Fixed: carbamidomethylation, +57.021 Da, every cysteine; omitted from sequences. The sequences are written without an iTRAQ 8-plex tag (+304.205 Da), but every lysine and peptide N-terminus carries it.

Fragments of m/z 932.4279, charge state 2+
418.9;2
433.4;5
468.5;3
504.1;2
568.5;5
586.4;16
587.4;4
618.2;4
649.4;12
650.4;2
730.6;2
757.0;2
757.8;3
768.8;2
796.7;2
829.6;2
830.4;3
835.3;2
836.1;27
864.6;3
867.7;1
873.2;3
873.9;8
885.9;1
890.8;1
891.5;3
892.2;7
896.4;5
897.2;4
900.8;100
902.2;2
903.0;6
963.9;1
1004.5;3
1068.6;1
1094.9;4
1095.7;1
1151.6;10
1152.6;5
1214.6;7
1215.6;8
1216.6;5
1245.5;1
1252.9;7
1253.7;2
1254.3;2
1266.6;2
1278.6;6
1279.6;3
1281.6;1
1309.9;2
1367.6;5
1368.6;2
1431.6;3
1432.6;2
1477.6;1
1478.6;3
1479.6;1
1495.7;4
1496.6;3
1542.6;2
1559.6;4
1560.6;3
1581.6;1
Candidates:
- QTDFGM[Oxidation]YDYFTR (90%)
PTMs: oxidation on M6
Monoisotopic mass: 1862.8452 Da
Precursor error: -2.1 ppm
Intensity explained: 20%
Backbone bonds with an ion: 4 of 11
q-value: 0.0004
Annotated peaks:
418.9;2 <none>
433.4;5 <b1>
468.5;3 <none>
504.1;2 <none>
568.5;5 <none>
586.4;16 <y4>
587.4;4 <y4 isotope>
618.2;4 <none>
649.4;12 <b3>
650.4;2 <b3 isotope>
730.6;2 <none>
757.0;2 <none>
757.8;3 <none>
768.8;2 <none>
796.7;2 <none>
829.6;2 <none>
830.4;3 <none>
835.3;2 <none>
836.1;27 <none>
864.6;3 <y6>
867.7;1 <none>
873.2;3 <none>
873.9;8 <none>
885.9;1 <none>
890.8;1 <none>
891.5;3 <none>
892.2;7 <none>
896.4;5 <none>
897.2;4 <none>
900.8;100 <none>
902.2;2 <none>
903.0;6 <none>
963.9;1 <none>
1004.5;3 <none>
1068.6;1 <none>
1094.9;4 <none>
1095.7;1 <none>
1151.6;10 <none>
1152.6;5 <none>
1214.6;7 <none>
1215.6;8 <y9>
1216.6;5 <y9 isotope>
1245.5;1 <none>
1252.9;7 <none>
1253.7;2 <none>
1254.3;2 <none>
1266.6;2 <none>
1278.6;6 <b8>
1279.6;3 <b8 isotope>
1281.6;1 <none>
1309.9;2 <none>
1367.6;5 <none>
1368.6;2 <none>
1431.6;3 <y11>
1432.6;2 <y11 isotope>
1477.6;1 <none>
1478.6;3 <none>
1479.6;1 <none>
1495.7;4 <none>
1496.6;3 <none>
1542.6;2 <none>
1559.6;4 <none>
1560.6;3 <none>
1581.6;1 <none>

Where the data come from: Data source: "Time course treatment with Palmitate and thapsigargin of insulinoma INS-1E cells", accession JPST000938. The sample was taken from Rattus rattus. The proteins had been digested by trypsin. Acquired on LTQ Orbitrap Velos with CID. Expect fragment mass errors of up to 0.5 m/z.